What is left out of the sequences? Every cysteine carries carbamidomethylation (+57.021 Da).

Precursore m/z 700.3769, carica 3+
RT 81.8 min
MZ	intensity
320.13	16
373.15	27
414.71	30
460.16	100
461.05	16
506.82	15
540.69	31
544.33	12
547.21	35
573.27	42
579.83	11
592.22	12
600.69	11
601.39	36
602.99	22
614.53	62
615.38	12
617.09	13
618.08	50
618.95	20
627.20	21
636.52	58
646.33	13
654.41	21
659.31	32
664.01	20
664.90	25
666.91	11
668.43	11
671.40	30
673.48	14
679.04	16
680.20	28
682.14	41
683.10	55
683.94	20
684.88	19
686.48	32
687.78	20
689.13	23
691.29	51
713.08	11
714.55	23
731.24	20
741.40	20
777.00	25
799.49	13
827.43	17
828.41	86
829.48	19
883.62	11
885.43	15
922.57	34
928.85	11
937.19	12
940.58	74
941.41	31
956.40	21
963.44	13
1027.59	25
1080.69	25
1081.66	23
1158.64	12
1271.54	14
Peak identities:
414.71	y8 2+
506.82	b10 2+
544.33	y11 2+
547.21	y5
600.69	b12 2+
618.08	y6
618.95	y6 isotope
636.52	b13 2+
671.40	b7
731.24	y7
741.40	b15 2+
777.00	b16 2+
828.41	y8
829.48	y8 isotope
956.40	y10
963.44	b20 2+
1271.54	b13
Sequence: LNTSAAILEVMGAPLAGTDVR
Assignment confidence: probable
Next best: none found
Formula: C90H155N25O30S
Calculated mass: 2098.1092 Da
Precursor mass error: -0.2 ppm

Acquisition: Protease used: trypsin. Fragmented by CID. Fragment m/z values are accurate only to about 0.5.